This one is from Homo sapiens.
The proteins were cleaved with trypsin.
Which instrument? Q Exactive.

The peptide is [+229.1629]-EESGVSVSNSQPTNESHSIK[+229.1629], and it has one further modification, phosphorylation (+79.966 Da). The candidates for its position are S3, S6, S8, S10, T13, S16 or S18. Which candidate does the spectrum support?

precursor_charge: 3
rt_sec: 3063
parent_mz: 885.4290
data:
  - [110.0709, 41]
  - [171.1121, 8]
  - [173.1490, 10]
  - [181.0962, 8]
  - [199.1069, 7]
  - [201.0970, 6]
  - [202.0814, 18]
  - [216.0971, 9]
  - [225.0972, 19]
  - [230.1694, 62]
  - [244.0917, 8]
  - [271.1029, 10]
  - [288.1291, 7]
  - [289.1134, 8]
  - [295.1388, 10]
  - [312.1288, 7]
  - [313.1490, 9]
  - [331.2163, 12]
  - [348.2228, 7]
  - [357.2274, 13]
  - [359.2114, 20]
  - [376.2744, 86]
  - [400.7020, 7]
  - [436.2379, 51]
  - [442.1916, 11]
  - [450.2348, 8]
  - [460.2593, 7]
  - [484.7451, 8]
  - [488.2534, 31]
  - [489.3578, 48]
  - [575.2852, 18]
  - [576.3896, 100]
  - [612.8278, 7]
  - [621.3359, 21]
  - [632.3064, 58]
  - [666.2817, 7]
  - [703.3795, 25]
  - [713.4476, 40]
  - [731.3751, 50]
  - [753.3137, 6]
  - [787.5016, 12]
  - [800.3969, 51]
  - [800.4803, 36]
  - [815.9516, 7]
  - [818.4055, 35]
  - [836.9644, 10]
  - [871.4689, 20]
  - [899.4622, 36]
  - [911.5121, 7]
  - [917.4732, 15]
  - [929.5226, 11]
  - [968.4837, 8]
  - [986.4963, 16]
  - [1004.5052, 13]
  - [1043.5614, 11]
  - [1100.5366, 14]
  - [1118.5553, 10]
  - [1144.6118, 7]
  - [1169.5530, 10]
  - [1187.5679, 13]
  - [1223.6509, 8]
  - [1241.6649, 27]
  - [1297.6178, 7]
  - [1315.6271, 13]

The site of modification is S10; the peptide is [+229.1629]-EESGVSVSNS[+79.9663]QPTNESHSIK[+229.1629]. It is S10, and not S8, that fits b8 at 1004.5052 and b9 at 1118.5553. Take y9(2+) at 621.3359, y8 at 1144.6118 and y9 at 1241.6649: this evidence fits S10 and not T13. The ion evidence from b6 at 818.4055, b7 at 917.4732 and b8 at 1004.5052 matches a modified S10 and not a modification on S6.

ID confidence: 98%
Fragment annotation: 110.0709 H immonium, 171.1121 internal PT-28, 181.0962 internal PT-18, 199.1069 internal PT, 202.0814 internal SN, 216.0971 internal TN, 225.0972 internal SH, 230.1694 cleaved tag, 244.0917 internal NE, 295.1388 internal PTN-18, 312.1288 internal SHS, 313.1490 internal PTN, 331.2163 a1, 348.2228 y4-18(2+), 357.2274 y4(2+), 359.2114 b1, 376.2744 y1, 442.1916 internal PTNE, 460.2593 a2, 488.2534 b2, 489.3578 y2, 575.2852 b3, 576.3896 y3, 612.8278 y9-17(2+), 621.3359 y9(2+), 632.3064 b4, 666.2817 internal PTNESH, 703.3795 a5, 713.4476 y4, 731.3751 b5, 800.3969 b6-18, 800.4803 y5, 818.4055 b6, 899.4622 b7-18, 911.5121 y6-18, 917.4732 b7, 929.5226 y6, 986.4963 b8-18, 1004.5052 b8, 1043.5614 y7, 1100.5366 b9-18, 1118.5553 b9, 1144.6118 y8, 1187.5679 b10-98, 1223.6509 y9-18, 1241.6649 y9, 1315.6271 b11-98